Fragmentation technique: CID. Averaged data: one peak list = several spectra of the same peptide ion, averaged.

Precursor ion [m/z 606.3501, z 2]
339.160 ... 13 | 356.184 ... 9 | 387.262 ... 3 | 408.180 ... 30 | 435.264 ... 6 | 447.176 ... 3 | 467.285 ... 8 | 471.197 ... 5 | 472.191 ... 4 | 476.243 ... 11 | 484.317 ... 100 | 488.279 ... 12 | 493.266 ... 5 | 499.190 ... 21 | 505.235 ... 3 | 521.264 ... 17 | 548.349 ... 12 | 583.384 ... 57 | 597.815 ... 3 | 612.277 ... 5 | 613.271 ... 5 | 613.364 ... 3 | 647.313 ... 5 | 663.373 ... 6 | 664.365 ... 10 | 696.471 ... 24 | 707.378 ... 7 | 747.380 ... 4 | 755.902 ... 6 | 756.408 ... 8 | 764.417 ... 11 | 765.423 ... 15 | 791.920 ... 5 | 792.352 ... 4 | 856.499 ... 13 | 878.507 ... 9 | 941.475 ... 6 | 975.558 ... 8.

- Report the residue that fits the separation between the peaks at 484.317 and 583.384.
  Peak-to-peak difference 99.067; matches valine (V), residue mass 99.068.

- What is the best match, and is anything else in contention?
  1. QLNC(cam)LVPLVR: confident

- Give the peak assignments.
  - 484.317: y4
- 583.384: y5
- 696.471: y6
- 499.190: b4-NH3
- 339.160: b3-NH3
- 856.499: y7
- 356.184: b3
- 467.285: y4-NH3
- 612.277: b5-NH3
- 387.262: y3
- 597.815: p-NH3 2+

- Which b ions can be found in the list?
  b3.